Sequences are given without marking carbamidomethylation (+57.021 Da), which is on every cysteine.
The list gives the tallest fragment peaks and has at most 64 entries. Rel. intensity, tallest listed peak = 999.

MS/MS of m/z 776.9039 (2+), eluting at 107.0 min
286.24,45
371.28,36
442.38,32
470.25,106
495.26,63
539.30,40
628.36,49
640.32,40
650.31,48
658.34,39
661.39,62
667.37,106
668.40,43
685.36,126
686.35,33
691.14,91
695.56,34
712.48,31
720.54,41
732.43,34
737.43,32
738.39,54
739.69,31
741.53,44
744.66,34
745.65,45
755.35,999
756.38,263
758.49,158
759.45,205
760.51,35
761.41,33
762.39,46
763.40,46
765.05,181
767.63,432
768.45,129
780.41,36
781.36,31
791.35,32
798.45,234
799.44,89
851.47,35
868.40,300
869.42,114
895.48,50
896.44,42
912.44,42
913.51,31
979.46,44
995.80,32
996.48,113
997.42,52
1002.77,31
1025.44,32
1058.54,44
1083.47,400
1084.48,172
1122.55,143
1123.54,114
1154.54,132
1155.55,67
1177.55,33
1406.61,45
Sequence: LGDLASQLPYSNFK (prob. 99%)
Modifications: none | Molecular formula: C71H109N17O22 | Calculated mass: 1551.7933 Da | Bond coverage: 10 of 13 | Residues whose order the peaks leave open: G2-D3, S11-F13
Marked peaks: 286.24 b3, 371.28 a4, 442.38 a5, 470.25 b5, 495.26 y4, 539.30 b6-H2O, 640.32 y5-H2O, 658.34 y5, 667.37 b7-H2O, 685.36 b7, 686.35 b7 isotope, 720.54 y13²⁺, 737.43 y6-H2O, 738.39 y6-NH3, 755.35 y6, 756.38 y6 isotope, 767.63 precursor-H2O²⁺, 780.41 b8-H2O, 798.45 b8, 799.44 b8 isotope, 851.47 y7-NH3, 868.40 y7, 869.42 y7 isotope, 895.48 b9, 979.46 y8-NH3, 996.48 y8, 997.42 y8 isotope, 1058.54 b10, 1083.47 y9, 1084.48 y9 isotope, 1154.54 y10, 1155.55 y10 isotope, 1406.61 b13

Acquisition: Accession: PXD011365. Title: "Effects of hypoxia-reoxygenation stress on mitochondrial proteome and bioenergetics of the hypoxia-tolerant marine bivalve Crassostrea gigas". The sample derives from Magallana gigas. Enzyme: trypsin. Fragmentation used: CID. Low-resolution MS/MS; allow 0.5 m/z on fragment masses.